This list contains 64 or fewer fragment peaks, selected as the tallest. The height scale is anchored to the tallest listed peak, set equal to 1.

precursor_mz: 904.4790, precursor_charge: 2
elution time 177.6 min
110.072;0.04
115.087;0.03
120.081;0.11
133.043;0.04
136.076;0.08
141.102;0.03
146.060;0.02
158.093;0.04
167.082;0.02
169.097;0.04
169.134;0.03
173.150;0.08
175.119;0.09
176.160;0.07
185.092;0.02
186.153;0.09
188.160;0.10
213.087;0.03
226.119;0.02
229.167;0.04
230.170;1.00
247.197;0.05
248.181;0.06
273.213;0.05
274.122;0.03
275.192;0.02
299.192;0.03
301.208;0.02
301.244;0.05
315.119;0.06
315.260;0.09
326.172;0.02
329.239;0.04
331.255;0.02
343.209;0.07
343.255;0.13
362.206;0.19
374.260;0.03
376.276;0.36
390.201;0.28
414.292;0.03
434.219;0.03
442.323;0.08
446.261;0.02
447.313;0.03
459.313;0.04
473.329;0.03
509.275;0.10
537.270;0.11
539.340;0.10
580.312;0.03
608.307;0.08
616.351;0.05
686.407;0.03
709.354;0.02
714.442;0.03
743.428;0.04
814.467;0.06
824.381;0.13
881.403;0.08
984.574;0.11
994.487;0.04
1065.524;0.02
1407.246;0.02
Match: [TMT6plex]-C[Carbamidomethyl]FATDGIAGFYK[TMT6plex]
Probability: 0.99
Competing matches: none close
Modifications: a TMT 6/10/11-plex tag on the N-terminus, carbamidomethylation on C1 and a TMT 6/10/11-plex tag on K12
Calculated mass: 1806.9380 Da
Matched intensity: 61%
Cleavages seen: 11 of 11
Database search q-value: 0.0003
Fragment assignments: 120.081 imm F; 133.043 imm C(cam); 136.076 imm Y; 230.170 tag ion; 362.206 a1; 376.276 y1; 390.201 b1; 509.275 a2; 537.270 b2; 539.340 y2; 580.312 a3; 608.307 b3; 686.407 y3; 709.354 b4; 743.428 y4; 814.467 y5; 824.381 b5; 881.403 b6; 984.574 y7; 994.487 b7; 1065.524 b8

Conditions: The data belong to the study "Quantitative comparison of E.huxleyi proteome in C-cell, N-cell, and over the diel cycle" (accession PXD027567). The sample originates from Emiliania huxleyi. Protein digestion was performed with trypsin. Measured on Q Exactive HF (HCD).